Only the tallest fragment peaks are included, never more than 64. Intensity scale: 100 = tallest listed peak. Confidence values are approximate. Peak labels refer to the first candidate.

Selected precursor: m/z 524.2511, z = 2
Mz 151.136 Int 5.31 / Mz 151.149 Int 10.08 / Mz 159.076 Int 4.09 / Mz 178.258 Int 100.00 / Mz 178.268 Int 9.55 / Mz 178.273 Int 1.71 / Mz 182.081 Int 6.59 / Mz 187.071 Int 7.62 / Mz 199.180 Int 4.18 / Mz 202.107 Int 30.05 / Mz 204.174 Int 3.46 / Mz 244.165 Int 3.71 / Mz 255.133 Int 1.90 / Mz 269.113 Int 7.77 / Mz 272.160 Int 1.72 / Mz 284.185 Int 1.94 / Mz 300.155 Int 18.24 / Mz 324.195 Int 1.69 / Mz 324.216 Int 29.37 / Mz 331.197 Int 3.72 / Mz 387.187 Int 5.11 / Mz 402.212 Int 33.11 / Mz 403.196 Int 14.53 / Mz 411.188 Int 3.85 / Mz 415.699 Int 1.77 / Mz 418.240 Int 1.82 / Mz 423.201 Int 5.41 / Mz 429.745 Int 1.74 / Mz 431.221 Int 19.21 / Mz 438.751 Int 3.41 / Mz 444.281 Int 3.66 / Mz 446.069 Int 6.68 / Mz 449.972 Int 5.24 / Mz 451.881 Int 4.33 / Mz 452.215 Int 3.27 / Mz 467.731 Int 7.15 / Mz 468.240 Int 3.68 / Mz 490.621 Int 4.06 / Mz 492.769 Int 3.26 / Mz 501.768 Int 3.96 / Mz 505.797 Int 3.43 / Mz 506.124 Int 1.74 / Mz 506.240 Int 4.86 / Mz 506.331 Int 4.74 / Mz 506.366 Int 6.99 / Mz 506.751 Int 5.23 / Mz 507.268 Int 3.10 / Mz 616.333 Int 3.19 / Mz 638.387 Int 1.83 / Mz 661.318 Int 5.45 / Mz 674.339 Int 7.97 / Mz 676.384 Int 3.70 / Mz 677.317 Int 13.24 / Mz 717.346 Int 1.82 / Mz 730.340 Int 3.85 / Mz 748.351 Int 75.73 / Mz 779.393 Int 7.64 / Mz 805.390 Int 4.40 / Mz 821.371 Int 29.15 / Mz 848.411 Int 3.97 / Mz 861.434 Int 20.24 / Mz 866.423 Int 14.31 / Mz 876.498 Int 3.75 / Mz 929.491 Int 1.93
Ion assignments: 182.081 (y1 +Y), 269.113 (y2 +S), 661.318 (y5 +KTY), 748.351 (y6 +S), 861.434 (y7 +I), 431.221 (y7^2), 187.071 (b2 +DA), 300.155 (b3 +I), 387.187 (b4 +S), 616.333 (b6 +KT), 779.393 (b7 +Y), 866.423 (b8 +S), 730.340 (y6-H2O), 848.411 (b8-H2O), 159.076 (a2), 272.160 (a3)
Possible sequences:
- DAISKTYSY | 0.99
Calculated monoisotopic mass: 1046.4920 Da | Explained intensity: 33% | Bond coverage: 6 of 8 | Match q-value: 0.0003 | Precursor neutral mass: 1046.488 Da

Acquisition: The sample analysed here came from Homo sapiens. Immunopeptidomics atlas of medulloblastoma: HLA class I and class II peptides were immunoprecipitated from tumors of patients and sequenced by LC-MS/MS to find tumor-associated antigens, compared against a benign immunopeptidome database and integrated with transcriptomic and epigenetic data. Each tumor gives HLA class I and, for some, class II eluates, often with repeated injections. Sample details: material: brain tumor tissue; clinical group: medulloblastoma; extract: HLA class I immunoprecipitation (W6/32). The peptides were measured without protease digestion. Instrument: Orbitrap Fusion Lumos, CID.